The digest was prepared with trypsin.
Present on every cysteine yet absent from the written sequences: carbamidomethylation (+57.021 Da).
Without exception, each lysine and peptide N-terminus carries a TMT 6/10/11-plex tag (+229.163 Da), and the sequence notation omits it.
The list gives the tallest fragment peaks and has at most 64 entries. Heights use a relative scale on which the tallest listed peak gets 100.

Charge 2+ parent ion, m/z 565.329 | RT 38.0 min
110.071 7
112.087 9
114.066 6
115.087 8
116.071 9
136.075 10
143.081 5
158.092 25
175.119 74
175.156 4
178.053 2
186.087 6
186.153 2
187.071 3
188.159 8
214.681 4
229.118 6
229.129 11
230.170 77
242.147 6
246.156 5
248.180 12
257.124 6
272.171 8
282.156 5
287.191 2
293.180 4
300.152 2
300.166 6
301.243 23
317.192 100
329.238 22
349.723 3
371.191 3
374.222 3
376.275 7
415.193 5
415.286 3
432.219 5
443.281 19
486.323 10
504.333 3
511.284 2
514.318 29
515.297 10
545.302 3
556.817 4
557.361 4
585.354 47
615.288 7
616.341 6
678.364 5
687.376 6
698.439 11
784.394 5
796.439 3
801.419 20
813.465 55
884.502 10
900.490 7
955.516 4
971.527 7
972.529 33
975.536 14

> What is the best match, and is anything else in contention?
VNAALDAAR
Confidence in the match: 0.99

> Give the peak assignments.
112.087: imm. R-17, 115.087: internal AA-28, 143.081: internal AA, 158.092: y1-17, 175.119: y1, 186.087: internal NA, 187.071: internal DA, 229.118: internal LD, 229.129: y2-17, 230.170: cleaved tag, 246.156: y2, 257.124: internal NAA, 300.152: internal ALD, 300.166: y3-17, 301.243: a1, 317.192: y3, 329.238: b1, 371.191: internal AALD, 415.193: y4-17, 415.286: a2, 432.219: y4, 443.281: b2, 486.323: a3, 514.318: b3, 545.302: y5, 556.817: prec-17^2+, 557.361: a4, 585.354: b4, 616.341: y6, 687.376: y7, 698.439: b5, 784.394: y8-17, 796.439: b6-17, 801.419: y8, 813.465: b6, 884.502: b7

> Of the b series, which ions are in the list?
b1, b2, b3, b4, b5, b6 and b7.

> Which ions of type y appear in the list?
y1, y2, y3, y4, y5, y6, y7 and y8.

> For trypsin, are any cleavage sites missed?
None present.